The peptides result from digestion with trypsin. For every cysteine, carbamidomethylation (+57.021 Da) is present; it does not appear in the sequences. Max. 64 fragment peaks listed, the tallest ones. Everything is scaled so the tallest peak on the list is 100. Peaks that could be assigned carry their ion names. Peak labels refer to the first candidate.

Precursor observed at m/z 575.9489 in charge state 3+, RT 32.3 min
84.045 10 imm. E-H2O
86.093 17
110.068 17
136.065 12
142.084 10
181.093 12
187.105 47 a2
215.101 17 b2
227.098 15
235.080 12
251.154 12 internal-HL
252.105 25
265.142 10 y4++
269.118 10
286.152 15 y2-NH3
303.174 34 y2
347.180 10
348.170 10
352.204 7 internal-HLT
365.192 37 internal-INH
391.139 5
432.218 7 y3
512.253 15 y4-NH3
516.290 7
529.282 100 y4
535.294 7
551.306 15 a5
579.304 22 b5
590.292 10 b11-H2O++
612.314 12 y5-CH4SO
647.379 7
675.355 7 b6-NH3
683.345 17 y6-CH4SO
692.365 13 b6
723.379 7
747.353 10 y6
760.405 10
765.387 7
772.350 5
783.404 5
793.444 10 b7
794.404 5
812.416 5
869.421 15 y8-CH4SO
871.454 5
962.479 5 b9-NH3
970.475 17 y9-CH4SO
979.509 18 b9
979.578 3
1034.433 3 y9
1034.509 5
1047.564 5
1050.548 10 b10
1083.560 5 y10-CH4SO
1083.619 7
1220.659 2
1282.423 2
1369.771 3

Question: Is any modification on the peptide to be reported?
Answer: Yes. Modification entry: oxidation on M11.

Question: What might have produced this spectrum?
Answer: DVINHLTGEAM[Oxidation]PEQR - confident, 99%

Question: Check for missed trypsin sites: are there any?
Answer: Missed sites: 0.

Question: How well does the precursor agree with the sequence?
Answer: The m/z calculates to 575.9457, so the error is +5.6 ppm.